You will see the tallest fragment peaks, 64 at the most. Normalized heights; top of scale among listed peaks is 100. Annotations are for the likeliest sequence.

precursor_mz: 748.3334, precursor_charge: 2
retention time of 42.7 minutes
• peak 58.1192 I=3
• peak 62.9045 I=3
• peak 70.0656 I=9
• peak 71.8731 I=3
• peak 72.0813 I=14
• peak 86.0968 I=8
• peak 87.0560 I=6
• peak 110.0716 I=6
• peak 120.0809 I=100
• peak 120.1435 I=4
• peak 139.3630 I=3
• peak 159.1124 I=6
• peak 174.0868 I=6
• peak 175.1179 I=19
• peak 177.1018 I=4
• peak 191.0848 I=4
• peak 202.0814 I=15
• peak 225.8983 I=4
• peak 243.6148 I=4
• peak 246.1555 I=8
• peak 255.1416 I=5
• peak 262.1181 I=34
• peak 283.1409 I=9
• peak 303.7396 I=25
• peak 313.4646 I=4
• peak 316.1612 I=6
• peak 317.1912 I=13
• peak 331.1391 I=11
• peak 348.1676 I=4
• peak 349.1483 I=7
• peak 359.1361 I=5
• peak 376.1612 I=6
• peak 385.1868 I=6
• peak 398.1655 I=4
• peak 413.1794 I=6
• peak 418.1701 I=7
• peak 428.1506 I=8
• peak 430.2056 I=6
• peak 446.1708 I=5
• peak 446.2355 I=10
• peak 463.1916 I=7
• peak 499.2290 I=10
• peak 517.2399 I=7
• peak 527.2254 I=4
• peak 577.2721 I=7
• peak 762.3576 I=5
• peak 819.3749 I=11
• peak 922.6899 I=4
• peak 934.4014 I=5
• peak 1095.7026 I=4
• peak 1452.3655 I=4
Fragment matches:
y1	175.1179
y2	246.1555
y3	317.1912
y4	446.2355
y5	577.2721
y7	762.3576
y8	819.3749
y9	934.4014
y10^2	517.2399
b3	262.1181
b4	376.1612
b5	463.1916
b4-NH3	359.1361
b5-NH3	446.1708
a2	87.0560
a4	348.1676
internal-NS-CO	174.0868
internal-NS	202.0814
internal-FNS-H2O	331.1391
internal-FNS	349.1483
imm V	72.0813
imm F	120.0809
Interpretation: GGFNSVDGGQMEAAR
Est. probability: 99%
PTMs: none | Chemical formula: C60H94N20O23S | Monoisotopic mass: 1494.6521 Da | Precursor mass error: +0.1 ppm | Matched intensity: 64% | Cleavages seen: 11 of 14 | Source protein: Glutamine-binding protein/glutamine transport system permease (FTRO_0060550, A0A3F3HFX7) | Protein's organism: Fructobacillus tropaeoli | Measured neutral mass: 1494.652 Da | Order not fixed by the main ion series: G1-F3, G9-Q10

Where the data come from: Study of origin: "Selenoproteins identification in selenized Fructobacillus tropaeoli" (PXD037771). Source species: Fructobacillus tropaeoli. Sample conditions: strain: CRL 2034; material: cell-free extract; medium: MRSf; time: 24 h growth; extract: size-exclusion chromatography selenium peak fraction, trypsin digest. The proteins underwent trypsin digestion. The spectra come from Q Exactive HF, and fragmentation was by HCD.